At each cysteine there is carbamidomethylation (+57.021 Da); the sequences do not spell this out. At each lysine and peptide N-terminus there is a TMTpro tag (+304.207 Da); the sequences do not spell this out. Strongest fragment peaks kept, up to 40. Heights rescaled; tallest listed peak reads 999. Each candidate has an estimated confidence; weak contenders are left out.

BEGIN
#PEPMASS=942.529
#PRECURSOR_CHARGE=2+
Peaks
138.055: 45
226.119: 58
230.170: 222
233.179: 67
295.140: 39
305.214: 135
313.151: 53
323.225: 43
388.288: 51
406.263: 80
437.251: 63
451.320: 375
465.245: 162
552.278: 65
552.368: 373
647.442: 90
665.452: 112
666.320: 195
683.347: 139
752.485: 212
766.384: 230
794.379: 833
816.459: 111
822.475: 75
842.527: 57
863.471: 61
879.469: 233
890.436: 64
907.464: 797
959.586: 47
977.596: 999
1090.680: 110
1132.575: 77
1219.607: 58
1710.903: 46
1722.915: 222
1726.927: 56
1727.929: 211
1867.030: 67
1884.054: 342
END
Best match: CSNQLPQSITK
Confidence in the match: high
PTMs: only the fixed ones | Calculated monoisotopic mass: 1883.0432 Da | Cleavages seen: 9 of 10 | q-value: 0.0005 | Protein: Fibrillin-1 (FBN1, P35555) | Position in protein: 345-355 | Organism: Homo sapiens | Measured neutral mass: 1883.043 Da | Stretches of unproven order: P6-Q7
Fragment matches:
451.32 y1
552.37 y2
665.45 y3
752.49 y4
977.60 y6
1090.68 y7
465.25 b1
552.28 b2
666.32 b3
794.38 b4
907.46 b5
1132.58 b7
1219.61 b8
647.44 y3-H2O
959.59 y6-H2O
890.44 b5-NH3
437.25 a1
766.38 a4
879.47 a5
1884.05 parent
226.12 int. PQ
295.14 int. PQS-H2O
313.15 int. PQS
305.21 tag ion

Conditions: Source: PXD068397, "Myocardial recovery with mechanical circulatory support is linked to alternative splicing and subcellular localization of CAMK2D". Sample origin: Homo sapiens. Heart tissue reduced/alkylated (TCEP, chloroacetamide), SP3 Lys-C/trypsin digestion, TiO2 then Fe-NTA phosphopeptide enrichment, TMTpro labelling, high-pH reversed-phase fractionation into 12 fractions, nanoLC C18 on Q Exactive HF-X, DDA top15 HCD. Digestion of the proteins employed trypsin. Which instrument? Q Exactive HF-X. Peaks come from MaxQuant's processed lists, in which most multiply charged fragments are given as 1+.